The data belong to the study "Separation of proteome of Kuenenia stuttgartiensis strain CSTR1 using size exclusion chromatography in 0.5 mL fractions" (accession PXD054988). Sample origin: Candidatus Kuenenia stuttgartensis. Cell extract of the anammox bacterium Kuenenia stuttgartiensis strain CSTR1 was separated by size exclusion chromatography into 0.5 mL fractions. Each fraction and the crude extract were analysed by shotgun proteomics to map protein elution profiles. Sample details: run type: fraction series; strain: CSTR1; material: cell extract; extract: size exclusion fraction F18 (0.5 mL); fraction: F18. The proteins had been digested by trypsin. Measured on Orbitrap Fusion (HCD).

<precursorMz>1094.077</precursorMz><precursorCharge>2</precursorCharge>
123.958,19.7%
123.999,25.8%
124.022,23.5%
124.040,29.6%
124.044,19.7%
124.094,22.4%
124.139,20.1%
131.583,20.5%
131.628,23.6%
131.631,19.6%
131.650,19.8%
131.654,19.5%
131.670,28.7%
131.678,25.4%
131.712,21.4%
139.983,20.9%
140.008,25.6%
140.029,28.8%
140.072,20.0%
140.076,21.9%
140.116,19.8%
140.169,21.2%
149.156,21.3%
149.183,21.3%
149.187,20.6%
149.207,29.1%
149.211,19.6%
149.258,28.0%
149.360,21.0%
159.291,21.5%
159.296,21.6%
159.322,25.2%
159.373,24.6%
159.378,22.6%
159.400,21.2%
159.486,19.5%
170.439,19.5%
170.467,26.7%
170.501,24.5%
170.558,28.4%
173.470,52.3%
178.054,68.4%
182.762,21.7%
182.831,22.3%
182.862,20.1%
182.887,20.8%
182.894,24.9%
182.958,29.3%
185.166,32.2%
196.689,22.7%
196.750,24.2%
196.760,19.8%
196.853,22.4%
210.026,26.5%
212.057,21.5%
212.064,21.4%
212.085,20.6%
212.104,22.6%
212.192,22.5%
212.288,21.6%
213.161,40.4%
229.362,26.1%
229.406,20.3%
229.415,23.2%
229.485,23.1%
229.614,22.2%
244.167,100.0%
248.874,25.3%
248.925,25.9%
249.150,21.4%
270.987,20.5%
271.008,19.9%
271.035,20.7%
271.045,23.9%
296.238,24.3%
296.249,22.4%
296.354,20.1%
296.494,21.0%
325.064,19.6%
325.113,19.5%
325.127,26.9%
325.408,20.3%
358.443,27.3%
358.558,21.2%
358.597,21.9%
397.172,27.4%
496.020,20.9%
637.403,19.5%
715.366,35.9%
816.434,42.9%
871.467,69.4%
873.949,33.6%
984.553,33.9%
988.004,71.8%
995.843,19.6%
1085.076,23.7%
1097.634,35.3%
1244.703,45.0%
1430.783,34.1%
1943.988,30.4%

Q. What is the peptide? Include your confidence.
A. IVLDDNSWFLIRPSGTEPK
Confidence in the match: 99%
Lower-ranked matches: -

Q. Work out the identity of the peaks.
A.
y2: 244.167
y17^2+: 988.004
y8: 871.467
y11: 1244.703
y14^2+: 816.434
b2: 213.161
y7: 715.366
y10: 1097.634
y12: 1430.783
y9: 984.553
y15^2+: 873.949
a2: 185.166
b17: 1943.988
precursor-H2O^2+: 1085.076

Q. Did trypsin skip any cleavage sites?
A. Missed sites: 0.

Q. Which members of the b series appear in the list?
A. b2 and b17.

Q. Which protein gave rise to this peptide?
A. Putative phosphoglucomutase (pgm, A0A6G7GY81, Kuenenia stuttgartiensis), residues 496 to 514.

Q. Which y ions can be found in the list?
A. y2, y7, y8, y9, y10, y11, y12, y14, y15 and y17.